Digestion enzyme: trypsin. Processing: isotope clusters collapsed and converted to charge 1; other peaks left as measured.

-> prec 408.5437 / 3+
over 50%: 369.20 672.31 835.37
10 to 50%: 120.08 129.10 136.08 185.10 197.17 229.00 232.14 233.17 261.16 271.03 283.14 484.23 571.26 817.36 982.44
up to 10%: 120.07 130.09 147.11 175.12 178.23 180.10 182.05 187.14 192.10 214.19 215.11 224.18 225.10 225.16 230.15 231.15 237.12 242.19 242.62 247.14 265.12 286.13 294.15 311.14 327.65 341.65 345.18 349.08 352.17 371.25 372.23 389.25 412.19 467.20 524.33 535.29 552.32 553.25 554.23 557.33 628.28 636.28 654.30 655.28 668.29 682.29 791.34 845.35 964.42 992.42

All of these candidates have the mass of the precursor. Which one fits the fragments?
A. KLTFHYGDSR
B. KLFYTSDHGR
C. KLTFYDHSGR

Candidate B.

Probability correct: 99%
Assignments: 175.12 y1 | 232.14 y2 | 369.20 y3 | 185.10 y3^2 | 484.23 y4 | 242.62 y4^2 | 571.26 y5 | 286.13 y5^2 | 672.31 y6 | 835.37 y7 | 982.44 y8 | 242.19 b2 | 389.25 b3 | 552.32 b4 | 215.11 y2-NH3 | 352.17 y3-NH3 | 467.20 y4-NH3 | 553.25 y5-H2O | 554.23 y5-NH3 | 654.30 y6-H2O | 655.28 y6-NH3 | 327.65 y6-H2O^2 | 817.36 y7-H2O | 964.42 y8-H2O | 224.18 b2-H2O | 225.16 b2-NH3 | 371.25 b3-H2O | 372.23 b3-NH3 | 535.29 b4-NH3 | 214.19 a2 | 524.33 a4 | 233.17 int(LF-CO) | 237.12 int(YT-CO) | 261.16 int(LF) | 265.12 int(YT) | 283.14 int(FY-CO) | 311.14 int(FY) | 412.19 int(FYT) | 120.08 imm F | 136.08 imm Y